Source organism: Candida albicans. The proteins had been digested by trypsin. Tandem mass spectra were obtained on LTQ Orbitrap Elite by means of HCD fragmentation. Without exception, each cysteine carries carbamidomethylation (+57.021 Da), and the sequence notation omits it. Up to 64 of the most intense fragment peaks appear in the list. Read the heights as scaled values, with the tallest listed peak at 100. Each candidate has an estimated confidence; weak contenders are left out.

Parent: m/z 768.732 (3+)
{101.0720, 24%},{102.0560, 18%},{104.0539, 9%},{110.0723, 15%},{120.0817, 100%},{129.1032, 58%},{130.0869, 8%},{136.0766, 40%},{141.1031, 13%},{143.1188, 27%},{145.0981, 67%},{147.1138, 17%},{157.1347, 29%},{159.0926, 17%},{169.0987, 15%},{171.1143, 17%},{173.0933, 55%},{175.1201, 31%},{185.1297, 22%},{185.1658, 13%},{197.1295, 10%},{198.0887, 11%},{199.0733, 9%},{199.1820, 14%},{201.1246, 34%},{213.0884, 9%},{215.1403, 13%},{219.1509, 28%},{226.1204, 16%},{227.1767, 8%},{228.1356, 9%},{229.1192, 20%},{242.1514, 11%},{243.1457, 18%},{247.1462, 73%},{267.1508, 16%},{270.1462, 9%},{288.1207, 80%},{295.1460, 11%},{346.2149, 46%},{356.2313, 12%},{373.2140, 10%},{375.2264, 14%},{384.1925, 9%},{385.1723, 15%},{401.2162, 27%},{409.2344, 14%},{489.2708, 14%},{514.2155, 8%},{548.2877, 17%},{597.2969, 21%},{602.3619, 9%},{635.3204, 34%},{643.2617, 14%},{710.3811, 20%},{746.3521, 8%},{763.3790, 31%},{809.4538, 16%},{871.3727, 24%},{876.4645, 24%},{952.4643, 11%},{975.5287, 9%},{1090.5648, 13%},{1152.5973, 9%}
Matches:
#1 VFVIPATDEEIDVLQSFPER, confident
Monoisotopic mass: 2303.1685 Da | Intensity explained: 44% | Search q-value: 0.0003 | From protein: Pet127p (PET127, A0A1D8PF16) | Organism: Candida albicans | Neutral mass: 2303.174 Da | Residues the ladder does not order: V1-F2, I4-I11, P18-E19
Explained peaks: 175.1201 = y(1) +R; 401.2162 = y(3) +PE; 548.2877 = y(4) +F; 635.3204 = y(5) +S; 763.3790 = y(6) +Q; 876.4645 = y(7) +L; 975.5287 = y(8) +V; 1090.5648 = y(9) +D; 247.1462 = b(2) +VF; 346.2149 = b(3) +V; 384.1925 = y(3)-NH3; 746.3521 = y(6)-NH3; 219.1509 = a(2); 1152.5973 = precursor^2; 270.1462 = internal PAT; 288.1207 = internal ATD; 385.1723 = internal PATD; 514.2155 = internal PATDE; 643.2617 = internal PATDEE; 101.0720 = imm. Q; 102.0560 = imm. E; 120.0817 = imm. F